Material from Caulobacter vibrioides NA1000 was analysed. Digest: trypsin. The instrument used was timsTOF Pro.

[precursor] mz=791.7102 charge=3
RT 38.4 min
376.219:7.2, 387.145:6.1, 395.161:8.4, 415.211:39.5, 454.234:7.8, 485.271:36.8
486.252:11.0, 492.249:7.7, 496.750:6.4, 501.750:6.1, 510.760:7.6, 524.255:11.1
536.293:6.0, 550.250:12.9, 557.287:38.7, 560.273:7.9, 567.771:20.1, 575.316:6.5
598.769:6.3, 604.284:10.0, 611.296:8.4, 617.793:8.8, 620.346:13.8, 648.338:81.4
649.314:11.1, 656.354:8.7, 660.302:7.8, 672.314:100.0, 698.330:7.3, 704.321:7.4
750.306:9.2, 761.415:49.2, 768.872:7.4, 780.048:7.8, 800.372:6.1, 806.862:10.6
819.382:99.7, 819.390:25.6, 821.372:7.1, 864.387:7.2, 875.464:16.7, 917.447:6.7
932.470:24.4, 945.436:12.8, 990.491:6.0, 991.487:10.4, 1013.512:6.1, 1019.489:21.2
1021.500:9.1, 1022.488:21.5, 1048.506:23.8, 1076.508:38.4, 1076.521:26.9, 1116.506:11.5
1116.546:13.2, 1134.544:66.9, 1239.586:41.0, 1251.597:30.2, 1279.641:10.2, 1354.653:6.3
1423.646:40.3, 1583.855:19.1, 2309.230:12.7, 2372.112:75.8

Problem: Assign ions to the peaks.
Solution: 415.211 (y3) | 485.271 (b5) | 486.252 (y4) | 524.255 (b10++) | 557.287 (y5) | 567.771 (b11++) | 611.296 (y11-H2O++) | 648.338 (b6) | 649.314 (b12++) | 672.314 (y6) | 761.415 (b7) | 768.872 (b15-H2O++) | 806.862 (y15++) | 819.382 (y7) | 875.464 (b8) | 932.470 (y8) | 990.491 (b9) | 1019.489 (y9) | 1048.506 (b20++) | 1076.521 (y10) | 1116.546 (b11-H2O) | 1134.544 (b11) | 1239.586 (y11) | 1354.653 (b13) | 1423.646 (b14-H2O)

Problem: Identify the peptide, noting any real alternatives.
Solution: KGDALYLNDGSYGSLFDAAHMK (prob. 99%)

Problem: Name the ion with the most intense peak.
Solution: Ion: y6. m/z: 672.314. Corresponds to the last 6 residues (DAAHMK), charge 1+.

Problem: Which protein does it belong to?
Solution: ornithine decarboxylase (CCNA_00365, A0A0H3C6N1), residues 275 to 296.

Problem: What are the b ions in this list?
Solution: b5, b6, b7, b8, b9, b10, b11, b12, b13 and b20.